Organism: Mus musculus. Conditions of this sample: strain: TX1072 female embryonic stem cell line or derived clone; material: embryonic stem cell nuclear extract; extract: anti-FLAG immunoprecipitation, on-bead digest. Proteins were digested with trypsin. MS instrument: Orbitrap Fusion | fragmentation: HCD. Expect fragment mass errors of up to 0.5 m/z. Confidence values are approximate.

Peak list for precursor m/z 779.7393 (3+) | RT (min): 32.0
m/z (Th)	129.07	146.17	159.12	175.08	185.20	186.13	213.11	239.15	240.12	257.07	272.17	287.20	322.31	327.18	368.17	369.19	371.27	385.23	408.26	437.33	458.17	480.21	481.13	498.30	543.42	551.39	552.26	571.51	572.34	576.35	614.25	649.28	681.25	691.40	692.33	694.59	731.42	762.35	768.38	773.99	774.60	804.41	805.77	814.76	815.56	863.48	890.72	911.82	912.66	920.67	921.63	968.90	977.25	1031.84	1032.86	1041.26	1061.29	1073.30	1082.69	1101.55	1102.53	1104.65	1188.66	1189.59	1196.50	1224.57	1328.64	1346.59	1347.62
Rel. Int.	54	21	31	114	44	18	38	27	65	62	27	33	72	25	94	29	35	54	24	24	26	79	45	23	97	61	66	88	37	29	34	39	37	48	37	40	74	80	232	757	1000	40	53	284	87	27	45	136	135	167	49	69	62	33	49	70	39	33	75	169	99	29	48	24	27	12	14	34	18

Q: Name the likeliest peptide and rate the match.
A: QQQLPDGTGRDLNAAEALQRR
Est. probability: 99%

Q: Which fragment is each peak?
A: y_1 175.08; b_2-H2O 239.15; b_2-NH3 240.12; b_2 257.07; y_5^2 322.31; b_3-NH3 368.17; b_3-NH3+i 369.19; b_3 385.23; b_4-H2O 480.21; b_4 498.30; y_15^3 543.42; y_10^2 571.51; p-H2O^3 773.99; b_15-H2O^2 774.60; y_15^2 814.76; y_17-H2O^2 or y_17-NH3^2 911.82; y_17^2 920.67; y_18^2 977.25; y_19^2 1041.26; b_11 1196.50

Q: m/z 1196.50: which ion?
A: The peak at m/z 1196.50 comes from b_11, that is, the first 11 residues (QQQLPDGTGRD), charge 1+.

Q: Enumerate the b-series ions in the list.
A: b2, b3, b4 and b11.

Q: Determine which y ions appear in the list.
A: y1, y5, y10, y15, y17, y18 and y19.

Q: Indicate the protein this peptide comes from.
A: Spectrin beta chain (Sptbn2, Q68FG2), residues 1821 to 1841.